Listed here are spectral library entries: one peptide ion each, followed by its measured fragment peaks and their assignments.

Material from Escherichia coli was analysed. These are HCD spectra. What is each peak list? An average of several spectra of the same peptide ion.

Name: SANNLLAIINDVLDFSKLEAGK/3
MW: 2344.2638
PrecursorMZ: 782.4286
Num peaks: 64
169.135 136
175.120 124
183.151 161
197.130 104
199.182 116
204.136 115 y2
211.145 175
215.141 694
217.136 146
226.120 170
227.104 138
229.095 213
229.156 329
230.116 162
244.131 329
245.113 184
256.168 107
263.141 182
268.168 158
275.173 153 y3
278.152 157
296.163 212
326.210 103
340.163 139
342.182 204 int(NNL)
343.164 115 int(IND)
344.184 128
360.193 201
370.138 162 b4-17
387.165 155 b4
391.239 159
419.231 121
443.233 207
453.249 185
455.223 116
456.252 104 int(IIND)
461.243 999
466.196 109
483.223 158 b5-17
500.249 210 b5
527.286 124
583.330 228
620.344 98
638.355 290
651.351 117
683.400 170
696.371 158
718.382 197 y13^2
732.426 131 y7
764.401 133
774.922 241 y14^2
831.465 172 y15^2
834.476 147
853.490 116
866.982 252 y16^2
879.500 162 y8
923.526 241 y17^2
994.525 294 y9
1107.614 386 y10
1206.677 138 y11
1321.703 140 y12
1361.708 118
1435.758 307 y13
1548.835 151 y14
Conf.: very high